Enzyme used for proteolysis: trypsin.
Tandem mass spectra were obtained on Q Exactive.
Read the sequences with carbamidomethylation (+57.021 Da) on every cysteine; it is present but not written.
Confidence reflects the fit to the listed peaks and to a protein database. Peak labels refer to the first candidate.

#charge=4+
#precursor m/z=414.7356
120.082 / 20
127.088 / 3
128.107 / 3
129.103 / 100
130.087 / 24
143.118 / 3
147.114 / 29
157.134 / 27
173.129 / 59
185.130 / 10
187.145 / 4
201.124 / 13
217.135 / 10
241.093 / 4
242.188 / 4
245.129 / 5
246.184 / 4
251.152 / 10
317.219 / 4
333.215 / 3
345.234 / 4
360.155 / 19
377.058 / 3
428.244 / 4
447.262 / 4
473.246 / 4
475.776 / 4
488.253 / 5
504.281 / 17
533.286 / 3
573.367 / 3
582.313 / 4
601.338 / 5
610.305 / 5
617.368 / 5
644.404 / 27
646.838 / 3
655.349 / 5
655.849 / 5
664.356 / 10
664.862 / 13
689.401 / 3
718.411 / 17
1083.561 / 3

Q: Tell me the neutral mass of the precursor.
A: The expression (m/z − 1.00728) × 4 evaluates to 1654.913 Da.

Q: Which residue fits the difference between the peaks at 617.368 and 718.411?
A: The gap comes to 101.043. The residue that fits is threonine (T), residue mass 101.048.

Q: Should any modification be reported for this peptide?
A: Nope.

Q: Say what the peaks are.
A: 147.114 is y1, 246.184 is y2, 333.215 is y3, 447.262 is y4, 504.281 is y5, 617.368 is y6, 718.411 is y7, 428.244 is y8++, 664.356 is y12++, 201.124 is b2, 129.103 is y1-H2O, 130.087 is y1-NH3, 475.776 is y9-H2O++, 533.286 is y10-H2O++, 655.349 is y12-H2O++, 655.849 is y12-NH3++, 173.129 is a2, 217.135 is internal PF-CO, 242.188 is internal LK, 245.129 is internal PF, 251.152 is internal LH, 360.155 is internal PFD, 473.246 is internal PFDL, 488.253 is internal KPFD, 610.305 is internal PFDLH, 120.082 is F immonium, 664.862 is y12++ isotope

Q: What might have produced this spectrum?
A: SLKPFDLHTIGNSVK, high

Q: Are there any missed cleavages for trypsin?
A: Zero missed sites.

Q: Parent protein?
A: Pyruvate dehydrogenase E1 component subunit beta-2, chloroplastic (PDH-E1 BETA, Q9C6Z3), residues 319 to 333 (shared; other genes: 1).

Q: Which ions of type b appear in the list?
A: b2.